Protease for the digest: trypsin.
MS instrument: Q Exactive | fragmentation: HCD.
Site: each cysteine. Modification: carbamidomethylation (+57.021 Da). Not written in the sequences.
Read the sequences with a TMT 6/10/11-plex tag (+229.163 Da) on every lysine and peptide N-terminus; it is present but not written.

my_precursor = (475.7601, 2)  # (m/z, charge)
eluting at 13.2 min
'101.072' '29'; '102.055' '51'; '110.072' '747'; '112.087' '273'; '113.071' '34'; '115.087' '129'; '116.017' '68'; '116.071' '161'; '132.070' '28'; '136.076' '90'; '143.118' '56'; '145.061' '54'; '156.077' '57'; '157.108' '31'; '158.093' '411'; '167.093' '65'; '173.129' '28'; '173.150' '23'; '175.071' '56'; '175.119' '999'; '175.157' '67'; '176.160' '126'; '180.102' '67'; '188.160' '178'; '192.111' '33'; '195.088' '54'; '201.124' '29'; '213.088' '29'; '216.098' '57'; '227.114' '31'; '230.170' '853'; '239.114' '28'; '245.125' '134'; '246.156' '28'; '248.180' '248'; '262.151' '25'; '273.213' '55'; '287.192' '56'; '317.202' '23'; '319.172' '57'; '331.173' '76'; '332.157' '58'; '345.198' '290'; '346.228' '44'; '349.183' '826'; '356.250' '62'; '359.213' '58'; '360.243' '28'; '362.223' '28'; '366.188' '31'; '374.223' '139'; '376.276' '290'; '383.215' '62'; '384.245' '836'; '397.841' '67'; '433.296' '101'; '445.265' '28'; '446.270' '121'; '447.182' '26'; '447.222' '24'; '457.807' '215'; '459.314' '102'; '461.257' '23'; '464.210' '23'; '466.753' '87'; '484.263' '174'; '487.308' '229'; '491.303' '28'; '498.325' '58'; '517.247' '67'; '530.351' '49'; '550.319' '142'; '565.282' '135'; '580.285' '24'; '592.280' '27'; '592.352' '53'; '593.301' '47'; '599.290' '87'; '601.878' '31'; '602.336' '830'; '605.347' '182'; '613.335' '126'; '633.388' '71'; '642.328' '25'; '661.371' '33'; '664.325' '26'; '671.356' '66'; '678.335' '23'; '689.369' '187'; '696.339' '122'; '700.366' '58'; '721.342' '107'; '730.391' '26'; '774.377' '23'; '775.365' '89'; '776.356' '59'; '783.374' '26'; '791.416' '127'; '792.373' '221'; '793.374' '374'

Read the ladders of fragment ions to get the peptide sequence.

The precursor is at m/z 475.7601, its charge is 2+, and its neutral mass is 949.506 Da.

With water plus a proton (19.018) as the starting point, the y ladder from the C-terminus reads:
y1 175.119: +156.101 = R
y2 262.151: +87.032 = S
y3 349.183: +87.032 = S
y4 464.210: +115.027 = D
y6 664.325: +200.115 = a gap consistent with L/I + S, or T + V
MH+ - last y ion: 286.19 = G with the terminal +229.16

From the N-terminus, the b series, with one proton (1.007) as its origin:
b1 287.192: +286.185 = G with the terminal +229.16
b2 374.223: +87.031 = S
b3 487.308: +113.085 = L/I
b4 602.336: +115.028 = D
b5 689.369: +87.033 = S
End of the b ladder to MH+ - H2O: 243.13 = a gap consistent with R + S

The matched peptide reads GSLDSSR and has a calculated mass of 949.503 Da. Note that the steps do not separate L from I.

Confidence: 98%
Peak annotations:
m/z 112.087: imm. R-NH3
m/z 157.108: y1-H2O
m/z 158.093: y1-NH3
m/z 175.119: y1
m/z 230.170: whole tag
m/z 245.125: y2-NH3
m/z 262.151: y2
m/z 287.192: b1
m/z 331.173: y3-H2O
m/z 332.157: y3-NH3
m/z 346.228: a2
m/z 349.183: y3
m/z 374.223: b2
m/z 447.182: y4-NH3
m/z 459.314: a3
m/z 464.210: y4
m/z 466.753: precursor-H2O++
m/z 487.308: b3
m/z 602.336: b4
m/z 661.371: a5
m/z 664.325: y6
m/z 671.356: b5-H2O
m/z 689.369: b5